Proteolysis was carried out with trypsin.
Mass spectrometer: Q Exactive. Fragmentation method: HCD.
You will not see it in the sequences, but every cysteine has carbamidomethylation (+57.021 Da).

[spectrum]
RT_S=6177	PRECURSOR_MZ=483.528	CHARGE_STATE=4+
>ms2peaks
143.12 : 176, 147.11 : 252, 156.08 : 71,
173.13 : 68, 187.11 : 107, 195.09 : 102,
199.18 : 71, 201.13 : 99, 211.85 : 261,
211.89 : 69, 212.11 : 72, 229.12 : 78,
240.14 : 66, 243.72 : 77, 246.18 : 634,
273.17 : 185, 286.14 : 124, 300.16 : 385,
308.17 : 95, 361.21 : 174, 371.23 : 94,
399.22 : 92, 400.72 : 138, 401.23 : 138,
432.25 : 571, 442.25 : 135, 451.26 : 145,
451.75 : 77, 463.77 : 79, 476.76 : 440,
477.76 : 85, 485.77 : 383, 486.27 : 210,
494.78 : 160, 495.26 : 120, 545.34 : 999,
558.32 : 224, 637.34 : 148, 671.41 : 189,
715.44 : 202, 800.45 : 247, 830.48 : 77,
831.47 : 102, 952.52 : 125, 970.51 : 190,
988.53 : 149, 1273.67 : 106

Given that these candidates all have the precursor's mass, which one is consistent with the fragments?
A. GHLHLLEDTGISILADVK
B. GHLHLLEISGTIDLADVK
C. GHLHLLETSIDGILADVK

C = GHLHLLETSIDGILADVK. Series b and y, matched ions: 14 for A, 12 for B and 17 for C.

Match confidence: confident, 99%
Fragment assignments:
147.11  y1 +K
246.18  y2 +V
361.21  y3 +D
432.25  y4 +A
545.34  y5 +L
273.17  y5(2+)
715.44  y7 +GI
830.48  y8 +D
195.09  b2 +GH
308.17  b3 +L
558.32  b5 +HL
671.41  b6 +L
800.45  b7 +E
400.72  b7(2+)
451.26  b8(2+) +T
988.53  b9 +S
494.78  b9(2+)
1273.67  b12 +IDG
637.34  b12(2+)
463.77  y9-NH3(2+)
442.25  b8-H2O(2+)
970.51  b9-H2O
485.77  b9-H2O(2+)
173.13  internal-SI-CO
201.13  internal-SI
286.14  internal-IDG
401.23  b7(2+) isotope